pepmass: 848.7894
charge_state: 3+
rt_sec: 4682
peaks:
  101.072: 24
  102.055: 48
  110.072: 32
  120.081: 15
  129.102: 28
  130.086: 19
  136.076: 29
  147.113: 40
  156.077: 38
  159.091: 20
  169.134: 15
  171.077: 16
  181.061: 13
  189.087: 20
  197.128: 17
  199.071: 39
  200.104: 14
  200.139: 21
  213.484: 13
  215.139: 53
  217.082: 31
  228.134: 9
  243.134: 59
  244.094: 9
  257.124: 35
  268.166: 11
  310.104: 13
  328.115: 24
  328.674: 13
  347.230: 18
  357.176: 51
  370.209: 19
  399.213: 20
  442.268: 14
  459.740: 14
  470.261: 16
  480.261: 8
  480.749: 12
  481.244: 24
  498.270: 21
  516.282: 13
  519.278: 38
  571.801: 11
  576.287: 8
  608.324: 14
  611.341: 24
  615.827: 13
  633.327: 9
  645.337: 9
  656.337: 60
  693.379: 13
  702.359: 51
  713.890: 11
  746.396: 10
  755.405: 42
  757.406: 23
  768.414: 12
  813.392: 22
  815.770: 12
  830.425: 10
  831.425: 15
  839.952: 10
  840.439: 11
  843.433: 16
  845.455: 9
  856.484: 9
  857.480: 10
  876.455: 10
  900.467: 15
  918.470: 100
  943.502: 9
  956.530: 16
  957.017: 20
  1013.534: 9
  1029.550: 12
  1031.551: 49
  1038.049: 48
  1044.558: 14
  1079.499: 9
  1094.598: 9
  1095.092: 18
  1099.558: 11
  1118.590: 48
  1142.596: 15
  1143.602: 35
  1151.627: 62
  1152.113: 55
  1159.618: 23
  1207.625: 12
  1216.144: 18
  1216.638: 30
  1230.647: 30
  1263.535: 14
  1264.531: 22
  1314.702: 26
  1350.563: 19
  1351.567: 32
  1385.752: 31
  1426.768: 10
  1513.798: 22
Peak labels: [(101.072, "imm Q"), (102.055, "imm E"), (110.072, "imm H"), (129.102, "y1-18"), (130.086, "y1-17"), (136.076, "imm Y"), (147.113, "y1"), (169.134, "internal-PV-28"), (189.087, "internal-SE-28"), (197.128, "internal-PV"), (199.071, "internal-SE-18"), (200.104, "internal-AQ"), (200.139, "internal-NI-28"), (215.139, "a2"), (217.082, "internal-SE"), (228.134, "internal-NI"), (243.134, "b2"), (244.094, "internal-EN"), (268.166, "internal-PVA"), (328.674, "y6(2+)"), (347.230, "y3"), (357.176, "b3"), (442.268, "a4"), (459.740, "y8(2+)"), (470.261, "b4"), (516.282, "y9(2+)"), (519.278, "y5"), (571.801, "y10-17(2+)"), (608.324, "b10(2+)"), (615.827, "y11(2+)"), (633.327, "b5"), (656.337, "y6"), (693.379, "b12(2+)"), (713.890, "y13(2+)"), (746.396, "b6"), (755.405, "y7"), (757.406, "b13(2+)"), (900.467, "y8-18"), (918.470, "y8"), (956.530, "y17(2+)"), (1013.534, "b17(2+)"), (1029.550, "y18-17(2+)"), (1031.551, "y9"), (1038.049, "y18(2+)"), (1094.598, "y19(2+)"), (1095.092, "y19(2+) M+1"), (1099.558, "b19(2+)"), (1118.590, "b9"), (1142.596, "y10-17"), (1151.627, "y20(2+)"), (1159.618, "y10"), (1207.625, "y21-17(2+)"), (1216.144, "y21(2+)"), (1216.638, "y21(2+) M+1"), (1230.647, "y11"), (1314.702, "b11"), (1385.752, "b12"), (1426.768, "y13"), (1513.798, "b13")]
Matches: {"IENIYIRSEPVAQIYVHGDSLK": "confident"}
Modified residues: none
Chemical formula: C115H182N30O35
Monoisotopic mass: 2543.3384 Da
Error: +3.1 ppm
Matched intensity: 67%
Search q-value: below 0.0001
Protein: Long-chain-fatty-acid--CoA ligase 6 (Acsl6, Q91WC3)
Measured neutral mass: 2543.346 Da

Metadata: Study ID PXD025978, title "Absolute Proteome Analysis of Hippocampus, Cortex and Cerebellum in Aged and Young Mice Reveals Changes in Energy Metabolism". The sample was prepared from Mus musculus. The sample: strain: C57BL/10J; extract: SDS lysate, MED FASP LysC and trypsin digest. The proteins were cleaved with trypsin. Fragmentation by HCD; spectra measured on Q Exactive HF.